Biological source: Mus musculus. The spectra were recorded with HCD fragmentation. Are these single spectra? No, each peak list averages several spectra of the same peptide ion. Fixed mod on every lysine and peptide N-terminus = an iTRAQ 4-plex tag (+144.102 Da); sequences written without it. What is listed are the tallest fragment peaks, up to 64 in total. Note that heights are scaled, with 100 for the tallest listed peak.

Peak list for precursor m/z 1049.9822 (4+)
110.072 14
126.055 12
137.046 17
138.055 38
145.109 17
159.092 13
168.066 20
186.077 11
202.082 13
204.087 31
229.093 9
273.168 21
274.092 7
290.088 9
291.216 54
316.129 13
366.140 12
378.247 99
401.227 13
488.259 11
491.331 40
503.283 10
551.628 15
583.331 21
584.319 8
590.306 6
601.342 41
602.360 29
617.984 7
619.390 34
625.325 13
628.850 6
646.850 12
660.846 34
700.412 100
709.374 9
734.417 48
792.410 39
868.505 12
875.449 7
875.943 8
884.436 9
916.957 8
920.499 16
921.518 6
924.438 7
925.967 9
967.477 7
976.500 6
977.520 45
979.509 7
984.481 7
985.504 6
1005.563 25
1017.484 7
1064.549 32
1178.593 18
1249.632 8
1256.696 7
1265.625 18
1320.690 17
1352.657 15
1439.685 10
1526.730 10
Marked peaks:
291.216 → y1
378.247 → y2
491.331 → y3
619.390 → y4
734.417 → y5
920.499 → y6
977.520 → y7
1064.549 → y8
1178.593 → y9
1265.625 → y10
1352.657 → y11
1439.685 → y12
1526.730 → y13
273.168 → b1
401.227 → b2
488.259 → b3
601.342 → b4
700.412 → b5
868.505 → b7
1005.563 → b8
503.283 → b8^2+
625.325 → b10^2+
1320.690 → b11
660.846 → b11^2+
709.374 → b12^2+
602.360 → y4-17
583.331 → b4-18
584.319 → b4-17
1256.696 → b11-64
792.410 → b14-98^2+
924.438 → b16-18^2+
985.504 → b18-98^2+
202.082 → internal SN
229.093 → internal NN
316.129 → internal PM[Oxidation]A
110.072 → imm H
159.092 → imm W
145.109 → tag ion
921.518 → y6 iso1
Match: QQSLVPAHPM[Oxidation]APPS[Phospho]PSTTSSNNNSSSSSNSGWDQLSK
ID confidence: highly likely
Modified residues: oxidation on M10 and phosphorylation on S14 | Molecular formula: C165[13C]6H271N50[15N]2O67PS | Theoretical neutral mass: 4195.8997 Da | Bond coverage: 23 of 36 | Order taken from the database: P6-A7, P9-M10, P13-S24